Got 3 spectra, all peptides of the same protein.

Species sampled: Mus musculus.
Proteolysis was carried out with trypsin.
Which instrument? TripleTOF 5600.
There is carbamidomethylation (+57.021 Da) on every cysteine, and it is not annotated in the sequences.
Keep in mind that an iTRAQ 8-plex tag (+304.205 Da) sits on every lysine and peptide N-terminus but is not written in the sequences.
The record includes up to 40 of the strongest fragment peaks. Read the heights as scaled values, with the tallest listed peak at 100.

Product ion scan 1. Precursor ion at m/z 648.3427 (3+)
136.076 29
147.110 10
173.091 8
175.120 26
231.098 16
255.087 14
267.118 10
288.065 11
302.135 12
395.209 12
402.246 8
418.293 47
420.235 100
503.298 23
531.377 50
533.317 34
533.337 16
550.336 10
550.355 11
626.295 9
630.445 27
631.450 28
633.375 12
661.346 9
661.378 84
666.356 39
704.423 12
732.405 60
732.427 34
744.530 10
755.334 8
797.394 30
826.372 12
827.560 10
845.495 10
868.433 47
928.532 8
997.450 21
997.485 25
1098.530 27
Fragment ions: 175.120: y1 +R, 402.246: y3 +NL, 503.298: y4 +T, 666.356: y5 +Y, 797.394: y6 +M, 868.433: y7 +A, 997.485: y8 +E, 1098.530: y9 +T, 420.235: b1 +D, 533.317: b2 +L, 661.378: b3 +Q, 732.427: b4 +A, 845.495: b5 +L, 928.532: b6-18, 633.375: a3, 704.423: a4, 231.098: int. TE, 302.135: int. TEA, 136.076: imm(Y)
Candidate: DLQALTEAMYTNLR, 99%

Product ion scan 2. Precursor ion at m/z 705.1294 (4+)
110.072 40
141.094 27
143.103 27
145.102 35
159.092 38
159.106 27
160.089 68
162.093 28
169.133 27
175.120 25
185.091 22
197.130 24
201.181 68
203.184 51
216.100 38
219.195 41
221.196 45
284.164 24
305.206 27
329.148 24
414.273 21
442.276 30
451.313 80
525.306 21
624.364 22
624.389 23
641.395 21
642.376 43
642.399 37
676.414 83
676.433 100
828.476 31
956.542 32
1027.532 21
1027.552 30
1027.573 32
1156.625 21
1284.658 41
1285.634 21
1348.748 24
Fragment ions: 451.313: y1 +K, 676.433: y3 +PQ, 442.276: b1 +H, 642.399: b3 +TV, 828.476: b4 +W, 956.542: b5 +Q, 1027.573: b6 +A, 1156.625: b7 +E, 1284.658: b8 +Q, 525.306: b2-18, 624.389: b3-18, 414.273: a1, 284.164: int. PVS, 329.148: int. QAE, 110.072: imm(H), 159.092: imm(W)
Candidate: HTVWQAEQPVSQMTTLPQK, 99%

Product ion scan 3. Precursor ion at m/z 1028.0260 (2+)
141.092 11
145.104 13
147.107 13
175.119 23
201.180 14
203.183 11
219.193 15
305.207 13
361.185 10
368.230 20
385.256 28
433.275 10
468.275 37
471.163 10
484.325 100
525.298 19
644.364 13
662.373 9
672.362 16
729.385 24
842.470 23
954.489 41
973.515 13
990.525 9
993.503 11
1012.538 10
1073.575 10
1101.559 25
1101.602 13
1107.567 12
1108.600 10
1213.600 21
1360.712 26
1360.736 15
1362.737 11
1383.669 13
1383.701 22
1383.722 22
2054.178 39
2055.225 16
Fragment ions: 175.119: y1 +R, 385.256: y3 +PI, 484.325: y4 +V, 954.489: y8, 1213.600: y10 +MQ, 1383.701: y12 +GL, 468.275: b1 +Y, 525.298: b2 +G, 672.362: b3 +F, 729.385: b4 +G, 842.470: b5 +L, 973.515: b6 +M, 1101.559: b7 +Q, 368.230: y3-17, 644.364: a3, 1073.575: a7
Candidate: YGFGLMQPEEDVPIR, 99%

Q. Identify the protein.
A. Prostacyclin synthase (Ptgis, O35074).

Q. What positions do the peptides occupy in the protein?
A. DLQALTEAMYTNLR (133-146), HTVWQAEQPVSQMTTLPQK (316-334), YGFGLMQPEEDVPIR (482-496).

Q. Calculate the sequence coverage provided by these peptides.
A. The peptides include 48 of the 501 residues of the protein (10%).